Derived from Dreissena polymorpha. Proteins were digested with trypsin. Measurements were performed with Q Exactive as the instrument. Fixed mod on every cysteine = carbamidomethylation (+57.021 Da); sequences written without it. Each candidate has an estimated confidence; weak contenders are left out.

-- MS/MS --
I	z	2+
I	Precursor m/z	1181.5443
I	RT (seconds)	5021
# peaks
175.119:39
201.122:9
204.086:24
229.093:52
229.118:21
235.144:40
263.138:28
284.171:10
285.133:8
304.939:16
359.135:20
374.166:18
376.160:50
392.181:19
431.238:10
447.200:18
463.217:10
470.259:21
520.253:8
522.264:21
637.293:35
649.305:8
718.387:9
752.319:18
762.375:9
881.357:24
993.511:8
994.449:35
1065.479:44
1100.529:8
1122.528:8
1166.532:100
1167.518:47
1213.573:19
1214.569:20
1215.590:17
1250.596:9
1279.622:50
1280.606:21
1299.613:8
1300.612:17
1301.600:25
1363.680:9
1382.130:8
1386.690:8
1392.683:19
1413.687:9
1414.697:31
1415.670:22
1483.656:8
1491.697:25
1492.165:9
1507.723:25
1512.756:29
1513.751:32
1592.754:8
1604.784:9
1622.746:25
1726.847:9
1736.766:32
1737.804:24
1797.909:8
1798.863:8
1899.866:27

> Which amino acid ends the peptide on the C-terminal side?
Arginine, i.e. R.

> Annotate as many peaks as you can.
175.119 (y1 +R) | 522.264 (y4 +EFA) | 637.293 (y5 +D) | 752.319 (y6 +D) | 881.357 (y7 +E) | 994.449 (y8 +L) | 1065.479 (y9 +A) | 1166.532 (y10 +T) | 1279.622 (y11 +I) | 1392.683 (y12 +L) | 1507.723 (y13 +D) | 1622.746 (y14 +D) | 1899.866 (y16 +YN) | 263.138 (b2 +YV) | 392.181 (b3 +E) | 463.217 (b4 +A) | 374.166 (b3-H2O) | 1592.754 (b14-H2O) | 235.144 (a2) | 201.122 (int(VE-CO)) | 229.118 (int(VE))

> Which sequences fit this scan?
#1 YVEAYNDDLITALEDDEFAR, probability 99%

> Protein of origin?
Plexin A (DPMN_129893, A0A9D4K0Y7), residues 1410 to 1429.

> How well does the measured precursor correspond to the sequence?
The theoretical m/z is 1181.5397, which gives an error of +3.9 ppm.

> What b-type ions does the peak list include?
b2, b3 and b4.

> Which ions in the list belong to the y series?
y1, y4, y5, y6, y7, y8, y9, y10, y11, y12, y13, y14 and y16.